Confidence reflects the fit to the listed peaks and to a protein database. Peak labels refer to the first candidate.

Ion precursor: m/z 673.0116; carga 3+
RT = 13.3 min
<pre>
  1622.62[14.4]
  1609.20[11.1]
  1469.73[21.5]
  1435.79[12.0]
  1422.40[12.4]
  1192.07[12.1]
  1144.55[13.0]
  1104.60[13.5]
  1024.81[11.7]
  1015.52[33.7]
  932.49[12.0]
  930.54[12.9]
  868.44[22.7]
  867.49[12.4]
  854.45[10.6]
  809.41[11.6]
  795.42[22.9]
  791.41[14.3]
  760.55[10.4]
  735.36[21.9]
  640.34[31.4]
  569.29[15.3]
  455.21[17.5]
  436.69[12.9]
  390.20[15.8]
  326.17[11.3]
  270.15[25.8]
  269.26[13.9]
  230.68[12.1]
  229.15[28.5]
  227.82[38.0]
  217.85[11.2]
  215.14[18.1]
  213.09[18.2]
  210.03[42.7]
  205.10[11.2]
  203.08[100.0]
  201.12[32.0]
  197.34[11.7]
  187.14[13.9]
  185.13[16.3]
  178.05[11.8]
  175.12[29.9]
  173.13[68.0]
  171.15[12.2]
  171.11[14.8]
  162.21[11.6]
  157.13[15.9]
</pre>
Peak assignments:
  175.12 y1
  569.29 y4
  640.34 y5
  868.44 y7
  1015.52 y8
  1144.55 y9
  1469.73 y12
  735.36 y12^2
  201.12 b2
  270.15 b3-H2O
  173.13 a2
  326.17 internal-PDL
  455.21 internal-PDLE
What it could be:
* LSSLFPDLEFEVAHAWR, very high
Modified residues: none
Bond coverage: 8 of 16
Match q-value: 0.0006
Precursor neutral mass: 2016.013 Da
Residues the ladder does not order: L1-S2, S3-F5, P6-L8, E11-V12, H14-W16

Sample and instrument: Recorded for this sample: material: bacterial colonies isolated from retail chicken meat; medium: selective agar, microaerobic, 37 °C; extract: whole-cell lysate, in-gel trypsin digest. The proteins underwent trypsin digestion. The mass spectrometer used for acquisition was Orbitrap Exploris 240.